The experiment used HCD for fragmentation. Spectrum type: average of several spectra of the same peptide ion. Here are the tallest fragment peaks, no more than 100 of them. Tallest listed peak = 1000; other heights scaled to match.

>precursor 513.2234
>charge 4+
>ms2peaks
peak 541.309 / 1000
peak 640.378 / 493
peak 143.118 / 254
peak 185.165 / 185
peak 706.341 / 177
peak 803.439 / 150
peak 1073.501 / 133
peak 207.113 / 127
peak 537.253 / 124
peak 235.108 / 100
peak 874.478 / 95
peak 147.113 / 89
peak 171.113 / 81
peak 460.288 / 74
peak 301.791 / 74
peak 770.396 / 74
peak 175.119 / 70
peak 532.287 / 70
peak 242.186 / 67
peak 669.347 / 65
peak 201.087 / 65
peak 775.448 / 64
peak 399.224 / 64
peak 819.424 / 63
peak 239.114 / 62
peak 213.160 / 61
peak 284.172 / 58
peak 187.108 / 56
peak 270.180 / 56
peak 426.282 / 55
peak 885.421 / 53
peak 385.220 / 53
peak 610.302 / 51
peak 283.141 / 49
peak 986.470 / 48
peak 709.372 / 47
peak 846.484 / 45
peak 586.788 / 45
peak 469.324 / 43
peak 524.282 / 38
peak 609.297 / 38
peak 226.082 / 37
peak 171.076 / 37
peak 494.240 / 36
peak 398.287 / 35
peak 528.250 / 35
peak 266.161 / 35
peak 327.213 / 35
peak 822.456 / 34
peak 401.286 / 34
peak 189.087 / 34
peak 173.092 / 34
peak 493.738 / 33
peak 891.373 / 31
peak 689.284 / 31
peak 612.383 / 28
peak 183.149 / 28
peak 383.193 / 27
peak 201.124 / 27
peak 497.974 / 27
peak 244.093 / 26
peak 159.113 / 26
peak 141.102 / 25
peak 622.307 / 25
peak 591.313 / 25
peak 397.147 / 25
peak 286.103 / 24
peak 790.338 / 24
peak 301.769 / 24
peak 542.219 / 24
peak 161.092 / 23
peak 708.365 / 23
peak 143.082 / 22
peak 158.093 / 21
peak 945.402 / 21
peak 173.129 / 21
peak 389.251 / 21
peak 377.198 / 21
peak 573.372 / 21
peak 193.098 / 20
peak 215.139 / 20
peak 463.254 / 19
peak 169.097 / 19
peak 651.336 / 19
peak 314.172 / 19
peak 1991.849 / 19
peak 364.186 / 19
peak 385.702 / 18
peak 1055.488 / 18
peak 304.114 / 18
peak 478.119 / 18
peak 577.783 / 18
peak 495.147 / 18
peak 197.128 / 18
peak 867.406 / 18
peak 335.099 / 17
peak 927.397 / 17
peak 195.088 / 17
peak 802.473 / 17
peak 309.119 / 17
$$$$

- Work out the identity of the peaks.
  - 147.11: y1
- 284.17: y2
- 532.29: y4
- 669.35: y5
- 770.40: y6
- 385.70: y6^2
- 885.42: y7
- 986.47: y8
- 493.74: y8^2
- 171.11: b2
- 270.18: b3
- 266.16: y2-18
- 651.34: y5-18
- 867.41: y7-18
- 1055.49: y9-98
- 528.25: y9-98^2
- 577.78: y10-98^2
- 143.12: a2
- 242.19: a3
- 494.24: y8^2 iso1

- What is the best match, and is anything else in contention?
    LGVDVY[+79.9663]AVS[+79.9663]TDTHFTHK - 98%

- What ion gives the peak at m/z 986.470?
  m/z: 986.470 | Ion: y8 | Description: the last 8 residues (TDTHFTHK), charge 1+

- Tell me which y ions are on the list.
  y1, y2, y4, y5, y6, y7 and y8.

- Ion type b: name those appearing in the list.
  b2 and b3.

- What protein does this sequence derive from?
  Alkyl hydroperoxide reductase C (ahpC, P0AE08), residues 64 to 80.